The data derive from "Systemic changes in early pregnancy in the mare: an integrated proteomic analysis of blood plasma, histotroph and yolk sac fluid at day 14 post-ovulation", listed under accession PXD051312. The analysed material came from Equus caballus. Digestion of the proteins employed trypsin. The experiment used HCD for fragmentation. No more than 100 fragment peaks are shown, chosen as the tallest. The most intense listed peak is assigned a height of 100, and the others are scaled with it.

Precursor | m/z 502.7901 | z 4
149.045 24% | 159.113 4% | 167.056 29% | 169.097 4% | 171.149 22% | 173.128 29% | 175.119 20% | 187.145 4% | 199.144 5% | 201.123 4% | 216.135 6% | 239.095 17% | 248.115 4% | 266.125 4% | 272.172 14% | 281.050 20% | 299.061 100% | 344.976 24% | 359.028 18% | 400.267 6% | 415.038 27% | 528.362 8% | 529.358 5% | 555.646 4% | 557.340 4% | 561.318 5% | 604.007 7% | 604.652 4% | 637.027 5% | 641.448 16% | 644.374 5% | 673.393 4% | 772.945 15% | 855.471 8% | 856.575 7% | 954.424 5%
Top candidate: VVGAHSLEEMVSKLKKPR
Assignment confidence: 0.99
Other possibilities: none close
Modifications: none
Monoisotopic mass: 2007.1299 Da
Backbone bonds with an ion: 10 of 17
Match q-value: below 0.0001
From protein: 6-phosphogluconate dehydrogenase, decarboxylating (PGD, A0A9L0TPP8)
Location: 109-126
Peak labels: a2 171.149, y1 175.119, b2 199.144, int GAH 266.125, y2 272.172, y3 400.267, y4 528.362, y14(3+) 561.318, y16(3+) 604.007, y17(3+) 637.027, y5 641.448, y13(2+) 772.945, y7 856.575